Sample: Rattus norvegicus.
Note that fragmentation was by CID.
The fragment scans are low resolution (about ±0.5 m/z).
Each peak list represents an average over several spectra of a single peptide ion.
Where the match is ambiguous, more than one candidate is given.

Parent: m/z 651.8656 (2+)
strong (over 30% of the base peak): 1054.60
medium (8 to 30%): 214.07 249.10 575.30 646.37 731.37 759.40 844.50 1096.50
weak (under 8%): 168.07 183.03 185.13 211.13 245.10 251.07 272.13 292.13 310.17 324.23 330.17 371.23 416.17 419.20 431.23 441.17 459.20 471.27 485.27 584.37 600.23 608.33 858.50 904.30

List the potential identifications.
- TM(ox)PLIFVGGVPR, secure

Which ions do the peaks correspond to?
* 249.10 = b2
* 272.13 = y2
* 371.23 = y3
* 431.23 = a4
* 441.17 = b4-H2O
* 459.20 = b4
* 485.27 = y5
* 584.37 = y6
* 731.37 = y7
* 844.50 = y8
* 858.50 = b8-NH3
* 1054.60 = y10

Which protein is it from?
Protein-tyrosine sulfotransferase 2 (Tpst2, Q5RJS8), residues 66 to 77.

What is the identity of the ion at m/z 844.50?
It is y8 at m/z 844.50: the last 8 residues (IFVGGVPR), charge 1+.